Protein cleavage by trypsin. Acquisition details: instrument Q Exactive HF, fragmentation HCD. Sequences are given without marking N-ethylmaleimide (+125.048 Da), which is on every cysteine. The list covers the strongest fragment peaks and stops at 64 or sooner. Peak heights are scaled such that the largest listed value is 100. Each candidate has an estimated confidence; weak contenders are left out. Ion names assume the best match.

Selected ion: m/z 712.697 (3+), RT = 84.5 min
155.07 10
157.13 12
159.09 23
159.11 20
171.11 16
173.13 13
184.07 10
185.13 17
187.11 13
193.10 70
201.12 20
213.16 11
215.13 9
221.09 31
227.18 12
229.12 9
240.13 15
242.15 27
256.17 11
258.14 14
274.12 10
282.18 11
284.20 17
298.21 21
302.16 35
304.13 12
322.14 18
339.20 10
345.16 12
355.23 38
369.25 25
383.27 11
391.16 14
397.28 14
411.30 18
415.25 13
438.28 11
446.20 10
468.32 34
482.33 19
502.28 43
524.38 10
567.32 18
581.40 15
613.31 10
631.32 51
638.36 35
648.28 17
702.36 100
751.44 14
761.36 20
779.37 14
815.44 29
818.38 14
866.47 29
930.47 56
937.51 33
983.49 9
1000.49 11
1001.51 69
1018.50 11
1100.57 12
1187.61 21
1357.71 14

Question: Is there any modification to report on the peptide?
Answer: Yes, the following: oxidation on M19 and a heavy SILAC label on K20.

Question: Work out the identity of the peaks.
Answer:
302.16  y2
415.25  y3
502.28  y4
631.32  y5
702.36  y6
815.44  y7
930.47  y8
1001.51  y9
1100.57  y10
1187.61  y11
1357.71  y13
221.09  b2
322.14  b3
779.37  b7
438.28  y4-64
567.32  y5-64
613.31  y5-18
638.36  y6-64
751.44  y7-64
866.47  y8-64
937.51  y9-64
983.49  y9-18
304.13  b3-18
391.16  b4-18
648.28  b6-18
761.36  b7-18
818.38  b8-18
1018.50  b10-18
193.10  a2
157.13  internal-AI-28
159.11  internal-SV-28
171.11  internal-IG
173.13  internal-LS-28
185.13  internal-AI
187.11  internal-SV
201.12  internal-LS
229.12  internal-DL
240.13  internal-GLS-18
242.15  internal-AIG
258.14  internal-GLS
274.12  internal-SW
284.20  internal-IGL
345.16  internal-SWA
355.23  internal-AIGL
446.20  internal-TSWA
159.09  imm. W

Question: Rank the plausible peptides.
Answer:
* GYTSWAIGLSVADLAESIM(ox)K(+8) | near certain

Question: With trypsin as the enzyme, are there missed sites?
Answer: None were missed.